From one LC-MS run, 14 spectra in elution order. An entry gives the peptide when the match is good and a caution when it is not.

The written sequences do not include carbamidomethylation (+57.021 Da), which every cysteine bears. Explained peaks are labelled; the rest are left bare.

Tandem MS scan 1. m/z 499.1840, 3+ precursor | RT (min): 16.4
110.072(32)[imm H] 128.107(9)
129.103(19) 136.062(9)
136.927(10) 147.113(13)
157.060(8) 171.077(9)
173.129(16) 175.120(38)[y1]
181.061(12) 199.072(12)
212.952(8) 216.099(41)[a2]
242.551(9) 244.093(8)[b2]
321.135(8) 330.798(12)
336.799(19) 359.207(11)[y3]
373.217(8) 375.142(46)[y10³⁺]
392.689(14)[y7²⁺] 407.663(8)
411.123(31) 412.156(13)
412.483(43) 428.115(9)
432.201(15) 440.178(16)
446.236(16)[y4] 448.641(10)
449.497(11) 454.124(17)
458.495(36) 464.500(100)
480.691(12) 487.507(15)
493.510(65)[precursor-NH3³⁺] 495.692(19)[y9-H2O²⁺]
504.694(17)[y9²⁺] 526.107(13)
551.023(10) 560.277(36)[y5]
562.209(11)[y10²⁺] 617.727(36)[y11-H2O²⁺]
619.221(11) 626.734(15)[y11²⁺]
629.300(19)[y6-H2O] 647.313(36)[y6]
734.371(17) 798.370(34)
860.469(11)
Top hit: NEEDEGHSNSSPR with a calcium ion in place of two protons (+37.947 Da) (unlocalised)
Assignment confidence: 0.90
Alternative assignments: none in contention
From protein: Heterogeneous nuclear ribonucleoprotein D0 (Hnrnpd, Q60668); Position in protein: 73-85; Organism: Mus musculus; Measured neutral mass: 1494.530 Da

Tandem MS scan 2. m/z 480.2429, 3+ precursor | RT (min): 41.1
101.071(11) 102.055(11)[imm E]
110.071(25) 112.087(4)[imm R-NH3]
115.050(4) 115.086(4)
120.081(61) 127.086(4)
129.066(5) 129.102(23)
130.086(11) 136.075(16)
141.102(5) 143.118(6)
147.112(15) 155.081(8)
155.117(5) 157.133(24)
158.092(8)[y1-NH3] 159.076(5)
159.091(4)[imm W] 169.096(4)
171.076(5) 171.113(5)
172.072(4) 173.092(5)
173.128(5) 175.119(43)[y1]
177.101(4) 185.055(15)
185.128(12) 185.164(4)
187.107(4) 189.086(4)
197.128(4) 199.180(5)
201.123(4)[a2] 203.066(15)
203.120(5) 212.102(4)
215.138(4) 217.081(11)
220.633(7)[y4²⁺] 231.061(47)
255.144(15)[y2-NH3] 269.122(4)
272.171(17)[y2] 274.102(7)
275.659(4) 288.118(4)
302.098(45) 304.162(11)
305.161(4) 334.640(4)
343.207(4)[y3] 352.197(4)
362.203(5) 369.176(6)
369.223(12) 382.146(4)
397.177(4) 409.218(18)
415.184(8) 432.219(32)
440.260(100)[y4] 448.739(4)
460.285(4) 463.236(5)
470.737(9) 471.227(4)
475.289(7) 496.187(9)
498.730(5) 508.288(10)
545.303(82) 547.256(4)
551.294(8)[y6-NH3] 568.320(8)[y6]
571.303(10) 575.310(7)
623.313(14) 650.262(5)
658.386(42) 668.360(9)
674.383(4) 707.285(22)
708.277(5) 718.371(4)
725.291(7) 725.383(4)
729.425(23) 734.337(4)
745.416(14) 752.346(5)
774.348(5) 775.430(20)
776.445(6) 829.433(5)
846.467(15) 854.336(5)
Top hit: LDWAEGPTAGPAPR selected as M+1
Assignment confidence: 0.70
Alternative assignments: MAPPLPSSSMAPPR (confidence 0.10)
Measured neutral mass: 1437.707 Da (M+1 peak)

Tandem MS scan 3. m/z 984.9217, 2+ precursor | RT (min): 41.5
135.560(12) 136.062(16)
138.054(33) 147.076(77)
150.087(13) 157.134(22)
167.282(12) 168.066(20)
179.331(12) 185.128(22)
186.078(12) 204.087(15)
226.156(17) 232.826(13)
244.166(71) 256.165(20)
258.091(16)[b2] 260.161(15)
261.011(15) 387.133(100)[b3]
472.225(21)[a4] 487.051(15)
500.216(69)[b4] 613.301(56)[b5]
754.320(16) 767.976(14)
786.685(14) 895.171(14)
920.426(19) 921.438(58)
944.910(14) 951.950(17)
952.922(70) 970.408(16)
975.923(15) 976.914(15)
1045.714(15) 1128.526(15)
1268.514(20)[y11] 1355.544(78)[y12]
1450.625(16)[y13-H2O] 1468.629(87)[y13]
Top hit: CPEILSDESSSDEDEKK selected as M+1
Assignment confidence: 0.90
Alternative assignments: none in contention
Formula: C78H126N20O37S; Matched intensity: 38%; From protein: Protein DEK (Dek, Q7TNV0); Position in protein: 226-242; Organism: Mus musculus; Measured neutral mass: 1967.829 Da (M+1 peak); Stretches of unproven order: C1-P2, D7-K17

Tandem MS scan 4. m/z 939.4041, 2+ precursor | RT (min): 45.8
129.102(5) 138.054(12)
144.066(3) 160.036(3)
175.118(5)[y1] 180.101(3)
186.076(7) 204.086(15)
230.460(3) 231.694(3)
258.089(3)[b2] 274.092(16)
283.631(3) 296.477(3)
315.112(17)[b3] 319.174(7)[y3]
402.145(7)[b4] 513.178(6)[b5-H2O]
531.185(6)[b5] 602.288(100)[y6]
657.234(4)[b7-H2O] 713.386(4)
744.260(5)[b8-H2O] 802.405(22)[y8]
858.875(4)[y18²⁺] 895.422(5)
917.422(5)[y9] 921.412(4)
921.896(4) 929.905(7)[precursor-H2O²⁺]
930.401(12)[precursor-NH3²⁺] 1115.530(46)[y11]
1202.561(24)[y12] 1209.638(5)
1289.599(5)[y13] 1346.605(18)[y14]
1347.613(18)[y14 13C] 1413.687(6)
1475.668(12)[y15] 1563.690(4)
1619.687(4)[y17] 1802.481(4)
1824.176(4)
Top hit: CPGSEGSSPTDSIPGEGSR selected as M+1
Assignment confidence: 0.99
Alternative assignments: none in contention
Formula: C73H117N23O33S; Matched intensity: 75%; From protein: SURP and G-patch domain-containing protein 2 (Sugp2, Q8CH09); Position in protein: 897-915; Organism: Mus musculus; Measured neutral mass: 1876.794 Da (M+1 peak); Stretches of unproven order: P9-T10, S12-I13, P14-E16, G17-S18

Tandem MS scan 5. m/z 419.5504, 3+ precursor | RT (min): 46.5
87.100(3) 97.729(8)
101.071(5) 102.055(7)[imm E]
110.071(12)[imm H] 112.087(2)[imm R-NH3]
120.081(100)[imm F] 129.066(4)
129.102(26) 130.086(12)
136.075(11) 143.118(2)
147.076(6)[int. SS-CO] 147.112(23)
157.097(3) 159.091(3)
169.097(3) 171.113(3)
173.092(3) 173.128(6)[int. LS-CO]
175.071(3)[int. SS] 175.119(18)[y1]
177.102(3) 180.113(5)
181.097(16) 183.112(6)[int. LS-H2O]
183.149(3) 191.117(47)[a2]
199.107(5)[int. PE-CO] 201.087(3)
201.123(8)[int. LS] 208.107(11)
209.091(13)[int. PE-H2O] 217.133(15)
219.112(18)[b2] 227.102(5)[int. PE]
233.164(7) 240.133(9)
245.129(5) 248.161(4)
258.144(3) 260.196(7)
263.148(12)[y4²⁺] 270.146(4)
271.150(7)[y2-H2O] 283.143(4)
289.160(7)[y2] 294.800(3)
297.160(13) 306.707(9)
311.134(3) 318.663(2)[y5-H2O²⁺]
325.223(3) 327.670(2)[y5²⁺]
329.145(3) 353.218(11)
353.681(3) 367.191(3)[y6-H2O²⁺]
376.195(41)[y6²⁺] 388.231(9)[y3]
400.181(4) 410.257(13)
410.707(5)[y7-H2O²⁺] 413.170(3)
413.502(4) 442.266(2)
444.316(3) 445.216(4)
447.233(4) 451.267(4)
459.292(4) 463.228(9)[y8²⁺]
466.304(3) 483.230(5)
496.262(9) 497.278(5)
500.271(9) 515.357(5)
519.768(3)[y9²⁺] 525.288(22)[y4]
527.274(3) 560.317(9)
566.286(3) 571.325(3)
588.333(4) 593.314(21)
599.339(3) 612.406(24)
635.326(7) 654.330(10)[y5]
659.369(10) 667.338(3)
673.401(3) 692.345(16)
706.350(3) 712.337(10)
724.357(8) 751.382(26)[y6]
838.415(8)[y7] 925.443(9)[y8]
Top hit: AFLSSPEHVNR
Assignment confidence: 0.99
Alternative assignments: none in contention
Formula: C55H85N17O17; Matched intensity: 48%; Measured neutral mass: 1255.629 Da; Stretches of unproven order: A1-F2

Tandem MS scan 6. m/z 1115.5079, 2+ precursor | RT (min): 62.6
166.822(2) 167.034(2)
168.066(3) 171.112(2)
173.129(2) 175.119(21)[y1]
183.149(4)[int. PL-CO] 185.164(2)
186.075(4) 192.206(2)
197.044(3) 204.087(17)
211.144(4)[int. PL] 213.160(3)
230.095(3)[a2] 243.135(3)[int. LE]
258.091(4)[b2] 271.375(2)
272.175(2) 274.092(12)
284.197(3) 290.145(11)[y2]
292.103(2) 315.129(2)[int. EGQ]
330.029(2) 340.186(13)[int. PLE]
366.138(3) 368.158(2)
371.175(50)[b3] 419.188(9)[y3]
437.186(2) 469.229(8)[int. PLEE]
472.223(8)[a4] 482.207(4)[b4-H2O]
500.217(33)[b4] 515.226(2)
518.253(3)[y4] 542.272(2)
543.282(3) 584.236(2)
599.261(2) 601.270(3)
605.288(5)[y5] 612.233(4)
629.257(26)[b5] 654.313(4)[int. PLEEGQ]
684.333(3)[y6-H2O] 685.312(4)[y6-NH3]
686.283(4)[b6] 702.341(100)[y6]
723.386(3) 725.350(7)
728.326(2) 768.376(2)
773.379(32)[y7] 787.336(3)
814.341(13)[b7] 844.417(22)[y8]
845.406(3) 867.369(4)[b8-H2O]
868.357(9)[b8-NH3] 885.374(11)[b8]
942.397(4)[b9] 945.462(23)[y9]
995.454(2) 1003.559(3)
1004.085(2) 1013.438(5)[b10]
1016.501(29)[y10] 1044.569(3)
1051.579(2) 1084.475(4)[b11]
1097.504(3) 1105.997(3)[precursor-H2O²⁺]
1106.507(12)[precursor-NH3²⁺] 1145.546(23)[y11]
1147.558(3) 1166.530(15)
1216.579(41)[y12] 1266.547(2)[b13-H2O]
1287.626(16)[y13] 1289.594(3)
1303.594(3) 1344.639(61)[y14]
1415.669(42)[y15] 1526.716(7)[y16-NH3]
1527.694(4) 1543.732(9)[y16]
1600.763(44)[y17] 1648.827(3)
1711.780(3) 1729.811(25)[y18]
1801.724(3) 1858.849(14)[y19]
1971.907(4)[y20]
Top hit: CPLEEGQAGAAEATAAPSVEDR selected as M+1
Assignment confidence: 0.99
Alternative assignments: none in contention
Formula: C90H145N27O37S; Matched intensity: 83%; From protein: G-protein-signaling modulator 1 (Gpsm1, Q6IR34); Position in protein: 513-534; Organism: Mus musculus; Measured neutral mass: 2229.001 Da (M+1 peak); Stretches of unproven order: C1-P2

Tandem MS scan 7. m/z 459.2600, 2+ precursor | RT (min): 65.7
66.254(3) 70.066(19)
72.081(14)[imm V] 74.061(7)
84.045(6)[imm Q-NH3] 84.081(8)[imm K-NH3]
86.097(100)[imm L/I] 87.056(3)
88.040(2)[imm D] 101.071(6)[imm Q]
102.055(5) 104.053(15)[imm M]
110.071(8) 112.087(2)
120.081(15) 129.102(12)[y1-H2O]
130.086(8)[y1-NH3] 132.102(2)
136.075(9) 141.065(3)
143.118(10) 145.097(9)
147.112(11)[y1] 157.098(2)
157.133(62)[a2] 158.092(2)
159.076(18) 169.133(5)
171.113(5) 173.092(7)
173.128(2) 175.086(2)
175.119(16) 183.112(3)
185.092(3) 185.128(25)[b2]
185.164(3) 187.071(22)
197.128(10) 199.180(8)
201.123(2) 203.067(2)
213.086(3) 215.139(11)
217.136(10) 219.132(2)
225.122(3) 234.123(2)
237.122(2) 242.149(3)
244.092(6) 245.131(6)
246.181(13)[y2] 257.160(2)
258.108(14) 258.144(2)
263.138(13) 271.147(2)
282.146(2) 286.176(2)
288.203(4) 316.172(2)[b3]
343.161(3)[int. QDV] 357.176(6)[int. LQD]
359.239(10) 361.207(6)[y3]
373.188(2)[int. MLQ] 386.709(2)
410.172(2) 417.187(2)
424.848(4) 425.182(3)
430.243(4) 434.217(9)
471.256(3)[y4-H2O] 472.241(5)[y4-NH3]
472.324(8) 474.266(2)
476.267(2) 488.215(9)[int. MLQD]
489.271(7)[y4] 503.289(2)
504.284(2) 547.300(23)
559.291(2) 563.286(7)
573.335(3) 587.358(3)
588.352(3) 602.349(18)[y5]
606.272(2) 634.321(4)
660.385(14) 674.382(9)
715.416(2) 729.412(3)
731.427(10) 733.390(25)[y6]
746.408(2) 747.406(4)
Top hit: ALMLQDVK
Assignment confidence: 0.99
Alternative assignments: none in contention
Formula: C40H72N10O12S; Matched intensity: 46%; Measured neutral mass: 916.505 Da; Stretches of unproven order: A1-L2

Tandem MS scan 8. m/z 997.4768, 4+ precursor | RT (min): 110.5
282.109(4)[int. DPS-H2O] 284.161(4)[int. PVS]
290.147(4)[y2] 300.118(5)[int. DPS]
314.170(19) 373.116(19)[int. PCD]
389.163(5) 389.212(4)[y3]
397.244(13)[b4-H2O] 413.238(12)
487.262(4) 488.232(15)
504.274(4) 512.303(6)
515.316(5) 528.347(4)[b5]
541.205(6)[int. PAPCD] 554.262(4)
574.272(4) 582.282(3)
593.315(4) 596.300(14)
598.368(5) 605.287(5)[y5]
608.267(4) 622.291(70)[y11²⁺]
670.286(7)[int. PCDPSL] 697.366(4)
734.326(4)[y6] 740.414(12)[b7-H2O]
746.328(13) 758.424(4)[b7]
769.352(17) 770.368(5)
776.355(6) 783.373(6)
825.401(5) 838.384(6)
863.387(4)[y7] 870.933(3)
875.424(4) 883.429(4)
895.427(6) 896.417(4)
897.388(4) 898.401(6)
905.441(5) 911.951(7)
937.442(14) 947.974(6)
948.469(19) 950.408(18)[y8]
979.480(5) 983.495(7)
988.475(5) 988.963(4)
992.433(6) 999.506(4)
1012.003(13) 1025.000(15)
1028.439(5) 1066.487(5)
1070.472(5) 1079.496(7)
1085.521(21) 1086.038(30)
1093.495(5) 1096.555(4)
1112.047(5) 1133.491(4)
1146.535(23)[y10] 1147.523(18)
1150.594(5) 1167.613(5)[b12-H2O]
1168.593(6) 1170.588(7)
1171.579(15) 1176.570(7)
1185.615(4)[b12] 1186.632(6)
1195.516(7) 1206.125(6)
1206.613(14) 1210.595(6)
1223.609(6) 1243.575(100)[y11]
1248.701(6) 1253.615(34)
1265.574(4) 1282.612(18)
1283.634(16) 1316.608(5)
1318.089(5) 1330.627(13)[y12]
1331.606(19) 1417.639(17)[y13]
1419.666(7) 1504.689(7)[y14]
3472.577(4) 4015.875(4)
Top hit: LLSTITEPTSAAPAPCDPSLVEETSSSPPVSEESEVDR selected as M+2
Assignment confidence: 0.90
Alternative assignments: none in contention
Formula: C167H270N42O68S; Matched intensity: 36%; From protein: Phosphatidylinositol 3,4,5-trisphosphate-dependent Rac exchanger 1 protein (Prex1, Q69ZK0); Position in protein: 1092-1129; Organism: Mus musculus; Measured neutral mass: 3985.878 Da (M+2 peak); Stretches of unproven order: L1-I5, T6-E7, P8-A12, P13-T24, P29-V30, S34-E35, D37-R38

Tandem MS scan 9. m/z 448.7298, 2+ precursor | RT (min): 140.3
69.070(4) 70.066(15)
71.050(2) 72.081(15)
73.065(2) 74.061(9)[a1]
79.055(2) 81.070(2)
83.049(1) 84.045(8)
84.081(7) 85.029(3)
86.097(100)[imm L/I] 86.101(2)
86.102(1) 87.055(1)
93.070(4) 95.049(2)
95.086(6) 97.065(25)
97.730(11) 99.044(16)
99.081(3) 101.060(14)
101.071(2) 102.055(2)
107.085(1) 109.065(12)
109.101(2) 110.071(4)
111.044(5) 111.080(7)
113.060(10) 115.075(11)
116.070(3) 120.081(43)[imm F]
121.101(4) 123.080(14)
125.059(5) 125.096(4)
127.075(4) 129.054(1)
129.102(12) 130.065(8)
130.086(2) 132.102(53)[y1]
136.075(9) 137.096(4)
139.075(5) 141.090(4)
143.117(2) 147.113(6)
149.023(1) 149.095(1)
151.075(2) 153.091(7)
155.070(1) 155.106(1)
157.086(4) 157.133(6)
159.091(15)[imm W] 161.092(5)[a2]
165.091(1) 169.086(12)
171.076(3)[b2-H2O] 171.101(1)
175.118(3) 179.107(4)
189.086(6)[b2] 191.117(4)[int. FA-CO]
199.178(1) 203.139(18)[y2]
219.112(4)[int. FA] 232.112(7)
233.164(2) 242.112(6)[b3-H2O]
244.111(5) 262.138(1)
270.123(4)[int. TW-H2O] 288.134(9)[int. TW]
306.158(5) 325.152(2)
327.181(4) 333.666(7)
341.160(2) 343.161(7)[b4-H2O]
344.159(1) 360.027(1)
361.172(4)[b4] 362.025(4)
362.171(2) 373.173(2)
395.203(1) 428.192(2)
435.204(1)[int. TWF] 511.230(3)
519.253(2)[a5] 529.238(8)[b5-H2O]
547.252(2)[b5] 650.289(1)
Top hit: TSATWFAL
Assignment confidence: 0.98
Alternative assignments: none in contention
Formula: C43H61N9O12; Matched intensity: 44%; From protein: Sodium/potassium-transporting ATPase subunit alpha-1 (Atp1a1, Q8VDN2); Position in protein: 414-421; Organism: Mus musculus; Measured neutral mass: 895.445 Da; Stretches of unproven order: T1-S2, A3-T4

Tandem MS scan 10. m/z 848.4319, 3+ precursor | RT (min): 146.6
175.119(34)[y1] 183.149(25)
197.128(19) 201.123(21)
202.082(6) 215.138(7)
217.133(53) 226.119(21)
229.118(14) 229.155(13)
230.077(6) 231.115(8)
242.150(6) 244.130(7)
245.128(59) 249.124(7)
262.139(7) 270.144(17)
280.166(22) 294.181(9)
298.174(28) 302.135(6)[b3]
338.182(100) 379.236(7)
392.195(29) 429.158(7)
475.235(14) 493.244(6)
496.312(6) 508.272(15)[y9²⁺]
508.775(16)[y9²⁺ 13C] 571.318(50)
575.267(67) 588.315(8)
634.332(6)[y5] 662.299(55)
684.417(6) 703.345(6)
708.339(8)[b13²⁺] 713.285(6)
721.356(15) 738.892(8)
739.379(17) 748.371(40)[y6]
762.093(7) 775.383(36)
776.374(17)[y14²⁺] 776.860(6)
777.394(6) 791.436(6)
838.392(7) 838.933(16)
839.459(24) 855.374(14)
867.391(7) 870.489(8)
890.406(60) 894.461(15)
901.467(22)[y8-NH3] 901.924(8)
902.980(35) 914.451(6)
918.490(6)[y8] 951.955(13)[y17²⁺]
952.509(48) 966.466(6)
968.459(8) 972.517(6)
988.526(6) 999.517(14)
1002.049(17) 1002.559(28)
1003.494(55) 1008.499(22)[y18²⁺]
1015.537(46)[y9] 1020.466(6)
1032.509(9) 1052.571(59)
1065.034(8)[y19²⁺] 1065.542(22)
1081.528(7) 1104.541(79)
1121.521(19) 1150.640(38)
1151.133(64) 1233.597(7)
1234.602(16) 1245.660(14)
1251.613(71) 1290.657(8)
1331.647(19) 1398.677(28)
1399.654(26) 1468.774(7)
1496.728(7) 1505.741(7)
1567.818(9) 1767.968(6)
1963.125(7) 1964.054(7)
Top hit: VDSILLTHIGDDNLPGINSMLQR, carrying a sodium ion in place of a proton (+21.982 Da) at an undetermined site
Assignment confidence: 0.40
Alternative assignments: none in contention
Measured neutral mass: 2542.274 Da

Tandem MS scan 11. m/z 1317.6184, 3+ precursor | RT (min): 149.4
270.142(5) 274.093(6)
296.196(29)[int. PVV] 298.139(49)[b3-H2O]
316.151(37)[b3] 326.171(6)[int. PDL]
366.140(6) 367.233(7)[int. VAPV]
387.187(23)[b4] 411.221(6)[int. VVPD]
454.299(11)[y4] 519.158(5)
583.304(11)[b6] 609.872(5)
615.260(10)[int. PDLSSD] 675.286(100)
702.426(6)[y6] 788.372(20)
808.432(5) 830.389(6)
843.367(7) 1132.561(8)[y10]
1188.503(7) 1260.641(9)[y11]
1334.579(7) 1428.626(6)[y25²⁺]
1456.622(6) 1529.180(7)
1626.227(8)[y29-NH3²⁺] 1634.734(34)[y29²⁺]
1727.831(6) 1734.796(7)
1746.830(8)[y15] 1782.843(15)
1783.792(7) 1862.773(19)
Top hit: DTVAPVVPDLSSDIDTSNFDDLEEDKGDEETFPIPK selected as M+1
Assignment confidence: 0.90
Alternative assignments: none in contention
Formula: C171H261N39O68; Matched intensity: 52%; From protein: Rho-associated protein kinase 1 (Rock1, P70335); Position in protein: 350-385; Organism: Mus musculus; Measured neutral mass: 3949.833 Da (M+1 peak); Stretches of unproven order: D1-V3, P5-V6, P8-S11, S12-D21, L22-D25, G27-E30, T31-F32, P33-K36

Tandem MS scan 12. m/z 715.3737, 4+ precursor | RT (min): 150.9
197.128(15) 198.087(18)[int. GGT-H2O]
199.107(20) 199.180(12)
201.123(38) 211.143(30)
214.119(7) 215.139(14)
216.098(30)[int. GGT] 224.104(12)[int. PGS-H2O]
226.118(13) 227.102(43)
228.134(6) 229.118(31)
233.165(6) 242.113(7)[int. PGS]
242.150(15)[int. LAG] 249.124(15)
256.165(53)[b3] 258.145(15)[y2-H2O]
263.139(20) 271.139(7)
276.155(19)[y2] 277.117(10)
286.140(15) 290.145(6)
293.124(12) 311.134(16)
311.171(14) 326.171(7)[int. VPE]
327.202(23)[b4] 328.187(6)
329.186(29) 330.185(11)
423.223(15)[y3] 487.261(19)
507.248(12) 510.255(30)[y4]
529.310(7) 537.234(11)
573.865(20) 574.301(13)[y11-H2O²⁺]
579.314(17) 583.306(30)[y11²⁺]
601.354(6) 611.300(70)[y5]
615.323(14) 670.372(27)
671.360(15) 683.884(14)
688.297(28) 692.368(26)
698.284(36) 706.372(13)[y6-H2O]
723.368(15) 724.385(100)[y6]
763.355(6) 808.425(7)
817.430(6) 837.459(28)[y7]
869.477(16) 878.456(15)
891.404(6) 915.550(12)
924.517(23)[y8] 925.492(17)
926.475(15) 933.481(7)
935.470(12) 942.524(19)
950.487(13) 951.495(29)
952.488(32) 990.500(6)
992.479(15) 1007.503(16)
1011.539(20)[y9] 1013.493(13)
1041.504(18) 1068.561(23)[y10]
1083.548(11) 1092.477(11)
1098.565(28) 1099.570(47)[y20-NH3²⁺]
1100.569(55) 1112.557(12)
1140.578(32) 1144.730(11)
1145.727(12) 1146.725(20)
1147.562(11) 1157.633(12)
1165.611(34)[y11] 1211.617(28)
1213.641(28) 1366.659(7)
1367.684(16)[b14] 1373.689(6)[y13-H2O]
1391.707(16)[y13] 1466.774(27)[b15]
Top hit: AALAGGTTM(ox)IIDHVVPEPGSSLLTSFEK selected as M+1
Assignment confidence: 0.99
Alternative assignments: none in contention
Formula: C126H205N31O42S; Matched intensity: 37%; From protein: Dihydropyrimidinase-related protein 1 (Crmp1, P97427); Position in protein: 95-122; Organism: Mus musculus; Measured neutral mass: 2857.466 Da (M+1 peak); Stretches of unproven order: A1-L3, G5-V14, P16-E17, E27-K28

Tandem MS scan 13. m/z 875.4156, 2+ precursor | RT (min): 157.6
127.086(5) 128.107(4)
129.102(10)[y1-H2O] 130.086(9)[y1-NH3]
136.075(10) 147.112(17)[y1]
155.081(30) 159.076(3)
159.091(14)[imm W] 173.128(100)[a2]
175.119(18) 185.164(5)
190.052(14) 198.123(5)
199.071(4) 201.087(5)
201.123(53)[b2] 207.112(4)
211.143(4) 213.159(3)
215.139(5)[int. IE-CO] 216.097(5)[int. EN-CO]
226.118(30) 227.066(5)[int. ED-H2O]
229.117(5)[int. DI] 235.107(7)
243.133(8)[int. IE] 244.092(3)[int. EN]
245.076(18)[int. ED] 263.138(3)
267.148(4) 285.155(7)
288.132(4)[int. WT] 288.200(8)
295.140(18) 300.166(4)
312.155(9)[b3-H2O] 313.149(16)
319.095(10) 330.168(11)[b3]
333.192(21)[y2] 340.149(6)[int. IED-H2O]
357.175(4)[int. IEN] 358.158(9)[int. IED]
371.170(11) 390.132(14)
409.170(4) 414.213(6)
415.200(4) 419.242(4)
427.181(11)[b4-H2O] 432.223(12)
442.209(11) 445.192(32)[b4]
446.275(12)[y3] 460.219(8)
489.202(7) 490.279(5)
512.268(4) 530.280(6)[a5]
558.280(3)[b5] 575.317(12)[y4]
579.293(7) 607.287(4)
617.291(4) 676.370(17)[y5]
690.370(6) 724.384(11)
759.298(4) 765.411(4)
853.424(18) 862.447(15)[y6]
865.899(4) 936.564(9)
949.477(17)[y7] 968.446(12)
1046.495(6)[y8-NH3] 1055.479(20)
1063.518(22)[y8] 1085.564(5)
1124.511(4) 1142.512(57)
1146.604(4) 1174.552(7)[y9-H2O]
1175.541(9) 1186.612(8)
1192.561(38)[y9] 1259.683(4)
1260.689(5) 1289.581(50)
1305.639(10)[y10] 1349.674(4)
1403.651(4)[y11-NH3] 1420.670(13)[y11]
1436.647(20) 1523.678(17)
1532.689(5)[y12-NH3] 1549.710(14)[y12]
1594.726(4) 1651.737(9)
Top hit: SIEDIENSWTELWK
Assignment confidence: 0.99
Alternative assignments: none in contention
Formula: C79H116N18O27; Matched intensity: 48%; From protein: Nardilysin (Nrdc, Q8BHG1); Position in protein: 643-656; Organism: Mus musculus; Measured neutral mass: 1748.817 Da; Stretches of unproven order: S1-I2

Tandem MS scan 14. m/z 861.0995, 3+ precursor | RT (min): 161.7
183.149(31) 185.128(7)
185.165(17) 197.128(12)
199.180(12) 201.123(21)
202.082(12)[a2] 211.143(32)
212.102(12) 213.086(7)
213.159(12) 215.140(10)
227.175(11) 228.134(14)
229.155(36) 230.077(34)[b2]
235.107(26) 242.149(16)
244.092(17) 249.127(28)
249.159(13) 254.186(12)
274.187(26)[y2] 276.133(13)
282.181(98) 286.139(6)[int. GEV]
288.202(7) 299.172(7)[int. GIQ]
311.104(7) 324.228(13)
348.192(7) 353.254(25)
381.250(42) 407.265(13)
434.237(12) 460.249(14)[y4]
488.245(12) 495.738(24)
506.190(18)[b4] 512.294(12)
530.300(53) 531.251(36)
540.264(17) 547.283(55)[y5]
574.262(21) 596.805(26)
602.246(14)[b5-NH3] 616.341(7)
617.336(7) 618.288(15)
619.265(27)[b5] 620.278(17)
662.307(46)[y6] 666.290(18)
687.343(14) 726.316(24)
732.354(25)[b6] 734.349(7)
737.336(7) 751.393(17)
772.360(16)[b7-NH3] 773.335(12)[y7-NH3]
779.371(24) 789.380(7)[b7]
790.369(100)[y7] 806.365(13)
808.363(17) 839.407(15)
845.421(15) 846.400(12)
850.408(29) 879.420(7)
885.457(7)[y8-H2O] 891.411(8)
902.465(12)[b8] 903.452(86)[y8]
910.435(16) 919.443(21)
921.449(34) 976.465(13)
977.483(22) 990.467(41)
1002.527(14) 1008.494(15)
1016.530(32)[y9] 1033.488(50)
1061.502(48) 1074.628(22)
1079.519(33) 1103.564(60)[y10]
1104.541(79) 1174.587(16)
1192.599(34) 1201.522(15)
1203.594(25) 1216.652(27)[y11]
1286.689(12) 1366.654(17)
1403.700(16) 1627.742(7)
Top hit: NDFQ(deam)LIGIQDGYLSLLQDSGEVR
Assignment confidence: 0.70
Alternative assignments: N(deam)DFQLIGIQDGYLSLLQDSGEVR (confidence 0.25)
From protein: Eukaryotic translation initiation factor 5A-1 (Eif5a, P63242); Position in protein: 87-109; Organism: Mus musculus; Measured neutral mass: 2580.277 Da

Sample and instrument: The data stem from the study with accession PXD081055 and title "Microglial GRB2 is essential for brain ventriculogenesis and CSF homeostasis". Source species: Mus musculus. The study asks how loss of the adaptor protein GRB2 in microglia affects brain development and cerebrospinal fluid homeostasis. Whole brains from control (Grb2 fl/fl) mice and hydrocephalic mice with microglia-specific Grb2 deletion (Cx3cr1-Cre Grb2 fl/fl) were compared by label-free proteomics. Sample conditions: material: whole brain; genotype: wild type (Grb2 fl/fl control). Proteins were cut into peptides with trypsin. Acquired on Q Exactive Plus with HCD.